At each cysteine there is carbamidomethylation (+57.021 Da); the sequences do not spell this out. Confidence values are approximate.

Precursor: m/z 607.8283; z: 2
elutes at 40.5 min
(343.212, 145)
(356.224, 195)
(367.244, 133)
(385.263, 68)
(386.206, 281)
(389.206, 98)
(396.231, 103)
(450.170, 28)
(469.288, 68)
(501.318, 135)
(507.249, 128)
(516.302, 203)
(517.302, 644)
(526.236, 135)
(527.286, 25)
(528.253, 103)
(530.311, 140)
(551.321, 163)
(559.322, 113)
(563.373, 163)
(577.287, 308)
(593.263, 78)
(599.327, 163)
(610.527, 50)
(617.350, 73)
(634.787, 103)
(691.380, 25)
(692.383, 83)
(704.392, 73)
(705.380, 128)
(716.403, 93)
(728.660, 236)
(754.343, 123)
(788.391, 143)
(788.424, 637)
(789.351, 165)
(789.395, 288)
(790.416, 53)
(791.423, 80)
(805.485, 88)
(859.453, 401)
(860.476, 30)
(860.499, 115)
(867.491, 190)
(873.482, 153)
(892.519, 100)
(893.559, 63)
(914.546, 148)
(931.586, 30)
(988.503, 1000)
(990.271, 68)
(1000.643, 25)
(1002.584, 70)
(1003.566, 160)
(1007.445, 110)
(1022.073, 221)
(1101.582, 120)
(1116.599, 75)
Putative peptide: LLEAPLNMTGR, probable
Mods: none
Molecular formula: C52H91N15O16S
Calculated monoisotopic mass: 1213.6489 Da
Share of listed intensity explained: 32%
Bond coverage: 4 of 10
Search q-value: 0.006
Neutral mass: 1213.642 Da
Residues whose order the peaks leave open: P5-R11
Fragment ions: b(3) = 356.224, y(7)-NH3++ = 386.206, APLN internal = 396.231, prec-NH3++ = 599.327, y(7) = 788.424, y(8) = 859.453, y(9) = 988.503, y(10) = 1101.582

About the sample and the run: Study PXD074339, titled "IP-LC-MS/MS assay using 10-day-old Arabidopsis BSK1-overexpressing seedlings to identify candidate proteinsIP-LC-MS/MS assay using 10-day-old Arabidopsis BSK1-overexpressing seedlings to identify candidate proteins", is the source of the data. Sample organism: Arabidopsis thaliana. Recorded for this sample: material: seedlings; time: 10 days; extract: anti-GFP immunoprecipitation. Proteins were proteolysed with trypsin. The instrument was timsTOF Pro, and the fragmentation method was CID.